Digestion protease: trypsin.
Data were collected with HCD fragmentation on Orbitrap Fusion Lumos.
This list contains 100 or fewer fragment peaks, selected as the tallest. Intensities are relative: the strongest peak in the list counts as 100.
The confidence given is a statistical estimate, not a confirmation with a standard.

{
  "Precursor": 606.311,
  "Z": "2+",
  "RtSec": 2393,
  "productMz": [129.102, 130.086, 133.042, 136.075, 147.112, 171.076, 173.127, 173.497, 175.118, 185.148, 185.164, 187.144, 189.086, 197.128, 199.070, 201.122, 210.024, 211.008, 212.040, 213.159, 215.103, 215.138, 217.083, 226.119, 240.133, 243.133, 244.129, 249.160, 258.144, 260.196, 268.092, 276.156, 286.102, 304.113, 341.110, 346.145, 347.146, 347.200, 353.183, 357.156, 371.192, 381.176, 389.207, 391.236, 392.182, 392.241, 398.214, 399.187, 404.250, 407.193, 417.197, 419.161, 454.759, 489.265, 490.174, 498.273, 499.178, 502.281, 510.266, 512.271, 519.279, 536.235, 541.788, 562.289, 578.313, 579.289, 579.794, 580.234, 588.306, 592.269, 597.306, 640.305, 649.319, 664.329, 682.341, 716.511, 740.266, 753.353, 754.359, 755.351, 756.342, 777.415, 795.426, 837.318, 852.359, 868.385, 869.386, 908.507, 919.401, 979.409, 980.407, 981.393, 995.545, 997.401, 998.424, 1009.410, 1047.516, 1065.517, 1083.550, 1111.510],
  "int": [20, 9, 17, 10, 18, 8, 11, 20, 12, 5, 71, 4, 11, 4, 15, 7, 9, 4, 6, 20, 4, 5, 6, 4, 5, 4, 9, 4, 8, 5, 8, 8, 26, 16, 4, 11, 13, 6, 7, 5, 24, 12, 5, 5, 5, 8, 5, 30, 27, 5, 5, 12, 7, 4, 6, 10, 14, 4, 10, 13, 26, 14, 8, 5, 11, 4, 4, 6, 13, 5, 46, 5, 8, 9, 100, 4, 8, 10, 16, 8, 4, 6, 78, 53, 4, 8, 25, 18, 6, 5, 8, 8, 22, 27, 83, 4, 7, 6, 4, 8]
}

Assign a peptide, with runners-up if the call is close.
ESSLLYDKEK
Match confidence: almost certain, 99%
Other contenders: none close

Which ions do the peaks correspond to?
  147.112 y1
  276.156 y2
  404.250 y3
  519.279 y4
  682.341 y5
  795.426 y6
  398.214 y6(2+)
  908.507 y7
  454.759 y7(2+)
  995.545 y8
  498.273 y8(2+)
  541.788 y9(2+)
  217.083 b2
  304.113 b3
  417.197 b4
  1065.517 b9
  129.102 y1-H2O
  130.086 y1-NH3
  258.144 y2-H2O
  664.329 y5-H2O
  777.415 y6-H2O
  389.207 y6-H2O(2+)
  489.265 y8-H2O(2+)
  199.070 b2-H2O
  286.102 b3-H2O
  399.187 b4-H2O
  512.271 b5-H2O
  1047.516 b9-H2O
  189.086 a2
  597.306 parent-H2O(2+)
  173.127 internal SL-CO
  201.122 internal SL
  244.129 internal DK
  392.182 internal LYD
  407.193 internal YDK
  536.235 internal YDKE
  136.075 imm. Y

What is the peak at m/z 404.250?
m/z 404.250 is labelled y3, which refers to the last 3 residues (KEK), charge 1+.